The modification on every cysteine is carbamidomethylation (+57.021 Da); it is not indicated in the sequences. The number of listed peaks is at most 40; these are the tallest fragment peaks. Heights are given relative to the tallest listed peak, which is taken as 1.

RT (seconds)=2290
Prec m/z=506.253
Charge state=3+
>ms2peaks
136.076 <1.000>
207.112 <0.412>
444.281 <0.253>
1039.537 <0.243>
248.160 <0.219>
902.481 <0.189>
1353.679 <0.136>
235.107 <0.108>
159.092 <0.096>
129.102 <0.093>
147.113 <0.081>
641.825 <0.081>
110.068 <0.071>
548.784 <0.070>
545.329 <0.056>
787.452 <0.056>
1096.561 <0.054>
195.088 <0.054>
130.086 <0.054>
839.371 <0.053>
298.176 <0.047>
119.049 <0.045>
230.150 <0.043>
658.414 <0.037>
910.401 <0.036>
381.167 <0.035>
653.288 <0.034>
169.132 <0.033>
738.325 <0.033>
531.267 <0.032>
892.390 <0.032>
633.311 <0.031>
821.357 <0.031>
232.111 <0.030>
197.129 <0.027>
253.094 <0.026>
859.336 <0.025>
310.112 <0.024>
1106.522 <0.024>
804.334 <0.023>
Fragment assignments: 136.076 (immonium Y), 207.112 (a2), 444.281 (y4), 1039.537 (y9), 248.160 (y2), 902.481 (y8), 1353.679 (y12), 235.107 (b2), 159.092 (immonium W), 129.102 (y1-H2O), 147.113 (y1), 641.825 (y11(2+)), 548.784 (y10(2+)), 545.329 (y5), 787.452 (y7), 1096.561 (y10), 195.088 (int(GH)), 130.086 (y1-NH3), 298.176 (int(TPV)), 230.150 (y2-H2O), 658.414 (y6), 381.167 (int(WGH)), 169.132 (int(PV-CO)), 633.311 (y11-NH3(2+)), 197.129 (int(PV)), 253.094 (int(HD)), 859.336 (b7), 310.112 (int(GHD))
Assignment: YAWGHDELTPVTK - 99%
Elemental formula: C70H101N17O21; Monoisotopic mass: 1515.7358 Da; Share of listed intensity explained: 89%; Bonds covered: 11 of 12; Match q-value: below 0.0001; From protein: alpha-1,2-Mannosidase (SMACR_03674, A0A8S9A1U4); Residues: 241-253; Species: Sordaria macrospora; Neutral mass: 1515.737 Da

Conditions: Sample origin: Sordaria macrospora. Sample details: strain: R19027 (wild type); genotype: wild type; genome: PRJNA391581; material: mycelium; time: 7 days; medium: BMM liquid medium; method: trypsin digestion, pH 8. enzyme=trypsin.